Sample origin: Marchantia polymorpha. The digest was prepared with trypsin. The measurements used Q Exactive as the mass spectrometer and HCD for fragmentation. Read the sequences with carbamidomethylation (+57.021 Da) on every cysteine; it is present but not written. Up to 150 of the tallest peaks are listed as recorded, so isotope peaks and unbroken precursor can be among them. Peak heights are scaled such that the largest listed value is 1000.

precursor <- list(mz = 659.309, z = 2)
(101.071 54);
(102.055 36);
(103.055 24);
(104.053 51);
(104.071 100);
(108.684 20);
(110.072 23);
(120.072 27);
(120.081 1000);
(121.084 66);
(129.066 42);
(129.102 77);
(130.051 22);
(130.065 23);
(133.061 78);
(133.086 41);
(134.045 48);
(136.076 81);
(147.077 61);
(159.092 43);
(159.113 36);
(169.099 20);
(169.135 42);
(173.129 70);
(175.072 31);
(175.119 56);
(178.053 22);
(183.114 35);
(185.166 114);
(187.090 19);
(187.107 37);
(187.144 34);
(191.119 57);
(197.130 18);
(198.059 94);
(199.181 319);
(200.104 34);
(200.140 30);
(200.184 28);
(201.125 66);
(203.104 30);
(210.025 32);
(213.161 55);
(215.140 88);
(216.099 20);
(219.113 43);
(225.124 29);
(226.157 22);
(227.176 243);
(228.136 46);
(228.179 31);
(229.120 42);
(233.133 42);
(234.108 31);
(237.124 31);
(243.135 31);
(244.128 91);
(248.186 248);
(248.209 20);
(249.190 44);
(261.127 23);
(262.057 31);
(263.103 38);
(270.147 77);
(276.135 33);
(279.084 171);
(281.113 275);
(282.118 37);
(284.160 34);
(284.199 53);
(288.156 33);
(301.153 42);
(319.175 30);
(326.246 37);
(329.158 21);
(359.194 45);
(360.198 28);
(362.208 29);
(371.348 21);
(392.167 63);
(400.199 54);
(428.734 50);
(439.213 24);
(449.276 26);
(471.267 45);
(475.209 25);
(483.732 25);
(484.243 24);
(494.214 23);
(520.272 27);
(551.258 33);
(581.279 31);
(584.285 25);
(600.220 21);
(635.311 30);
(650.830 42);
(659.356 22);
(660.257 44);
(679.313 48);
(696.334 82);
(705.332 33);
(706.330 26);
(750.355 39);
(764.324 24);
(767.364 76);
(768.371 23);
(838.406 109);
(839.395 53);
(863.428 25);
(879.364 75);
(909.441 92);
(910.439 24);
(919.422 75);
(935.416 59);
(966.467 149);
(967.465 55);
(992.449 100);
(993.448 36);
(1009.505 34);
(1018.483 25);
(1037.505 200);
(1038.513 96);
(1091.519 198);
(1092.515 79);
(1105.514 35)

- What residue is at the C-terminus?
  Aspartate (D)

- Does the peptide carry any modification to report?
  Negative.

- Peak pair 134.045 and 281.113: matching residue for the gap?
  Peak-to-peak difference 147.068; matches phenylalanine (F), residue mass 147.068.

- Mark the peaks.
  - y1 +D, 134.045
- y2 +F, 281.113
- b2 +SS, 175.072
- b3 +L, 288.156
- b4 +A, 359.194
- b7 +AEH, 696.334
- b8 +A, 767.364
- b9 +A, 838.406
- b10 +A, 909.441
- b11 +G, 966.467
- b11++, 483.732
- b12 +A, 1037.505
- y2-H2O, 263.103
- b3-H2O, 270.147
- a2, 147.077
- a12, 1009.505
- int(AAG), 200.104
- int(GAF), 276.135
- immonium E, 102.055
- immonium H, 110.072
- immonium F, 120.081
- immonium F M+1, 121.084
- y2 M+1, 282.118
- b8 M+1, 768.371
- b10 M+1, 910.439
- b11 M+1, 967.465
- b12 M+1, 1038.513

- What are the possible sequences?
  SSLAAEHAAAGAFD
Probability correct: 0.99
Could also be: -

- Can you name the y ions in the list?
  y1 and y2.

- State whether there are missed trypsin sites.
  None present.

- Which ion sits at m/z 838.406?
  At m/z 838.406 the ion is b9, which denotes the first 9 residues (SSLAAEHAA), charge 1+.